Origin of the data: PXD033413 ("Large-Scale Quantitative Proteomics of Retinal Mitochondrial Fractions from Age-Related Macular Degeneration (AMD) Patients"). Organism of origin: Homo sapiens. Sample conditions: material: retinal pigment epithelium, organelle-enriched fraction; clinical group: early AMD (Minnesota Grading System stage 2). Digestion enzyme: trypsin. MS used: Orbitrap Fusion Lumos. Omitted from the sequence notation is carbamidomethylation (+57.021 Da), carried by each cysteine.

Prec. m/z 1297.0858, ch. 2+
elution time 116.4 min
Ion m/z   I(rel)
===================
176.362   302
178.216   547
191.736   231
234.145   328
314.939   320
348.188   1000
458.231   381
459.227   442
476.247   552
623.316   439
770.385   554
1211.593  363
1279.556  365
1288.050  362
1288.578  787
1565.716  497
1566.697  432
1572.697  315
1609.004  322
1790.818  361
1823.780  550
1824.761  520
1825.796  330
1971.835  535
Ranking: {"GNSSESIEAIREYEEEFFQNSK": "strong, 90%"}
PTMs: none | Formula: C111H165N29O43 | Precursor error: -1.8 ppm | Share of listed intensity explained: 43% | Organism: Homo sapiens | Residues the ladder does not order: G1-E14, S21-K22
Assignments: [(234.145, "y2"), (348.188, "y3"), (476.247, "y4"), (623.316, "y5"), (770.385, "y6"), (1288.578, "prec-17^2"), (1565.716, "b14"), (1823.780, "b16")]